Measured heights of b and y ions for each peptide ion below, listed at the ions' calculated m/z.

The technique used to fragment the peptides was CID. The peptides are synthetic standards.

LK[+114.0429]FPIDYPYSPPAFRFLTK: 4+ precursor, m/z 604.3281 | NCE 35
<peaks>
356.229, 2.0 b2
357.221, 3.0 b5²⁺
414.734, 3.0 b6²⁺
475.263, 100.0 y12³⁺
496.266, 24.0 b7²⁺
503.298, 2.0 b3
529.617, 28.0 y13³⁺
538.816, 4.0 y9²⁺
544.792, 7.0 b8²⁺
567.959, 3.0 y14³⁺
582.332, 10.0 y10²⁺
626.324, 1.0 b9²⁺
638.005, 1.0 y16³⁺
664.414, 25.0 y5
687.028, 4.0 y17³⁺
712.390, 55.0 y12²⁺
713.434, 66.0 b5
793.922, 6.0 y13²⁺
828.461, 15.0 b6
851.435, 5.0 y14²⁺
991.525, 14.0 b7
</peaks>

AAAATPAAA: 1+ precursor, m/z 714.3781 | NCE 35
<peaks>
329.182, 100.0 y4
386.203, 12.0 b5
430.230, 15.0 y5
483.256, 9.0 b6
501.267, 3.0 y6
554.293, 18.0 b7
572.304, 8.0 y7
625.330, 78.0 b8
</peaks>

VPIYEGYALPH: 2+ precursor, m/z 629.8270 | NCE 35
<peaks>
197.128, 4.0 b2
253.130, 40.0 y2
310.213, 8.0 b3
366.214, 10.0 y3
437.251, 10.0 y4
473.276, 8.0 b4
475.224, 3.0 y8²⁺
531.766, 8.0 y9²⁺
580.293, 100.0 y10²⁺
600.314, 10.0 y5
602.318, 23.0 b5
657.336, 38.0 y6
659.340, 4.0 b6
786.378, 35.0 y7
822.403, 7.0 b7
893.440, 20.0 b8
949.441, 67.0 y8
1006.524, 45.0 b9
1062.526, 27.0 y9
1103.577, 4.0 b10
1159.578, 4.0 y10
</peaks>

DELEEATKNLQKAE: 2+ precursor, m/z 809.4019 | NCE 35
<peaks>
245.077, 9.0 b2
347.193, 22.0 y3
358.161, 11.0 b3
458.717, 3.0 b8²⁺
475.251, 9.0 y4
487.203, 11.0 b4
515.738, 2.0 b9²⁺
566.304, 8.0 y10²⁺
572.280, 3.0 b10²⁺
588.335, 9.0 y5
616.246, 11.0 b5
630.825, 9.0 y11²⁺
636.309, 3.0 b11²⁺
687.283, 37.0 b6
700.357, 5.0 b12²⁺
702.378, 24.0 y6
735.875, 100.0 b13²⁺
751.888, 45.0 y13²⁺
788.331, 19.0 b7
830.473, 23.0 y7
916.426, 6.0 b8
931.521, 32.0 y8
1002.558, 32.0 y9
1030.469, 13.0 b9
1131.600, 21.0 y10
1143.553, 26.0 b10
1260.643, 9.0 y11
1271.611, 59.0 b11
1373.727, 2.0 y12
1399.706, 5.0 b12
</peaks>

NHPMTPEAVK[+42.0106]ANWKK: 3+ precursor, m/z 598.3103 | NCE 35
<peaks>
252.109, 13.0 b2
408.740, 1.0 y6²⁺
439.695, 1.0 b8²⁺
458.274, 3.0 y7²⁺
493.793, 3.0 y8²⁺
574.282, 2.0 b10²⁺
575.330, 3.0 y4
581.250, 2.0 b5
606.840, 2.0 y10²⁺
646.367, 4.0 y5
657.364, 3.0 y11²⁺
722.884, 2.0 y12²⁺
759.862, 2.0 b13²⁺
771.411, 100.0 y13²⁺
807.345, 2.0 b7
816.473, 4.0 y6
823.909, 2.0 b14²⁺
878.383, 2.0 b8
915.541, 1.0 y7
977.451, 2.0 b9
1212.674, 2.0 y10
</peaks>

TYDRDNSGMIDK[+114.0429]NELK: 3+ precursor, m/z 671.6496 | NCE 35
<peaks>
260.197, 13.0 y2
265.118, 3.0 b2
373.214, 8.0 y5²⁺
380.145, 2.0 b3
389.239, 4.0 y3
426.678, 3.0 b7²⁺
430.727, 13.0 y6²⁺
455.188, 4.0 b8²⁺
487.269, 37.0 y7²⁺
503.282, 28.0 y4
520.709, 10.0 b9²⁺
536.246, 2.0 b4
552.790, 12.0 y8²⁺
577.251, 9.0 b10²⁺
581.300, 11.0 y9²⁺
624.816, 4.0 y10²⁺
634.764, 13.0 b11²⁺
651.273, 14.0 b5
681.838, 5.0 y11²⁺
739.351, 1.0 y12²⁺
745.420, 26.0 y5
755.833, 6.0 b12²⁺
765.316, 9.0 b6
812.855, 3.0 b13²⁺
817.402, 10.0 y13²⁺
852.348, 11.0 b7
860.447, 100.0 y6
874.915, 37.0 y14²⁺
877.376, 41.0 b14²⁺
909.370, 27.0 b8
933.918, 18.0 b15²⁺
956.447, 12.0 y15²⁺
973.531, 39.0 y7
1040.410, 66.0 b9
1104.572, 3.0 y8
1153.494, 18.0 b10
1161.593, 3.0 y9
1268.521, 6.0 b11
</peaks>

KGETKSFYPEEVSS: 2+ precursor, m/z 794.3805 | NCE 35
<peaks>
315.166, 1.0 b3
544.309, 6.0 b5
584.288, 3.0 b10²⁺
586.777, 1.0 y10²⁺
631.341, 2.0 b6
647.288, 31.0 y6
648.809, 29.0 b11²⁺
698.343, 100.0 b12²⁺
741.859, 48.0 b13²⁺
778.409, 9.0 b7
810.352, 7.0 y7
941.473, 57.0 b8
1038.526, 2.0 b9
1044.452, 2.0 y9
1167.568, 5.0 b10
1172.547, 2.0 y10
1273.595, 3.0 y11
1296.611, 5.0 b11
1395.679, 2.0 b12
1459.659, 5.0 y13
</peaks>

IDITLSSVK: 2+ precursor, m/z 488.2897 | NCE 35
<peaks>
229.118, 41.7 b2
246.181, 5.6 y2
333.213, 5.6 y3
342.202, 16.7 b3
374.234, 16.7 y7²⁺
420.245, 22.2 y4
431.748, 5.6 y8²⁺
443.250, 19.4 b4
533.329, 25.0 y5
556.334, 8.3 b5
634.377, 66.7 y6
730.398, 5.6 b7
747.461, 100.0 y7
829.467, 5.6 b8
862.488, 22.2 y8
</peaks>

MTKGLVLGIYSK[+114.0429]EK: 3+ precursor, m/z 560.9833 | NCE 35
<peaks>
233.095, 3.0 b2
276.155, 5.0 y2
303.166, 2.0 y4²⁺
361.190, 3.0 b3
372.228, 4.0 b7²⁺
384.698, 36.0 y5²⁺
400.739, 8.0 b8²⁺
418.212, 2.0 b4
441.240, 12.0 y6²⁺
457.281, 18.0 b9²⁺
469.751, 21.0 y7²⁺
518.293, 17.0 y3
526.293, 15.0 y8²⁺
531.296, 5.0 b5
538.812, 14.0 b10²⁺
575.827, 2.0 y9²⁺
582.328, 2.0 b11²⁺
605.325, 53.0 y4
630.364, 15.0 b6
632.369, 2.0 y10²⁺
660.880, 4.0 y11²⁺
703.397, 14.0 b12²⁺
724.927, 6.0 y12²⁺
743.448, 18.0 b7
768.389, 100.0 y5
775.451, 8.0 y13²⁺
800.470, 42.0 b8
881.473, 5.0 y6
913.554, 24.0 b9
938.494, 13.0 y7
1051.578, 2.0 y8
1076.617, 2.0 b10
</peaks>

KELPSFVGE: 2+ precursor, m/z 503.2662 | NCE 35
<peaks>
148.060, 6.0 y1
205.082, 48.0 y2
258.145, 8.0 b2
304.150, 16.0 y3
371.229, 89.0 b3
401.229, 8.0 b7²⁺
429.740, 14.0 b8²⁺
451.219, 6.0 y4
468.282, 7.0 b4
538.251, 8.0 y5
555.314, 7.0 b5
635.304, 100.0 y6
702.382, 38.0 b6
748.388, 9.0 y7
801.451, 91.0 b7
858.472, 31.0 b8
</peaks>